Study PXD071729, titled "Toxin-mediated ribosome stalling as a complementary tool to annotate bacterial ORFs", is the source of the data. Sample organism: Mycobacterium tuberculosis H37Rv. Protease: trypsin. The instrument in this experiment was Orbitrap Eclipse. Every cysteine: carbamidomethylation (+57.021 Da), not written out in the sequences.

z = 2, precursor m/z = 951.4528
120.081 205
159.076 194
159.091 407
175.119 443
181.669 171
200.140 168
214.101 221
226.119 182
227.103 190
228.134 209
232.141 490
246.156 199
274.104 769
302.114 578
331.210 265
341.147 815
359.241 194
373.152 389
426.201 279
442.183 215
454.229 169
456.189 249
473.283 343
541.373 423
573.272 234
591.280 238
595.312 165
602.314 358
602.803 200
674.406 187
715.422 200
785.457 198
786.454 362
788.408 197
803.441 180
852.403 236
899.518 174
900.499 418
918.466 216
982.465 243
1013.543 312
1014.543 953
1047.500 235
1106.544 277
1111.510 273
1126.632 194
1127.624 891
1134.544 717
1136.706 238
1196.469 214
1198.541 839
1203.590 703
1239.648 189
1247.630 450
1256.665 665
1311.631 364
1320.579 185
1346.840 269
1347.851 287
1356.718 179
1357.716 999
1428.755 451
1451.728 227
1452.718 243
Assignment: TGDLGFLSEDEM[Oxidation]FIVGR
Confidence: 0.99
Mods: oxidation on M12
Chemical formula: C83H128N20O29S
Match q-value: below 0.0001
Source protein: Putative fatty-acid--CoA ligase FadD21 (fadD21, P9WQ49)
Precursor neutral mass: 1900.891 Da
Annotated peaks: y1+ = 175.12, y2+ = 232.14, y3+ = 331.21, y8+ = 982.47, y9+ = 1111.51, y10+ = 1198.54, y11+ = 1311.63, b2+ = 159.08, b3+ = 274.10, b6+ = 591.28, y7-CH4SO+ = 803.44, y8-CH4SO+ = 918.47, y10-CH4SO+ = 1134.54, y11-CH4SO+ = 1247.63, y13-CH4SO+ = 1451.73, b5-H2O+ = 426.20, b6-H2O+ = 573.27, imm(F) = 120.08
Likely also present: WDATATELNNALQNLAR, charge 2, m/z 950.98; its peaks: y2+ = 246.16, b2+ = 302.11, y3+ = 359.24, b3+ = 373.15, y4+ = 473.28, y10+ = 1126.63, y12+ = 1356.72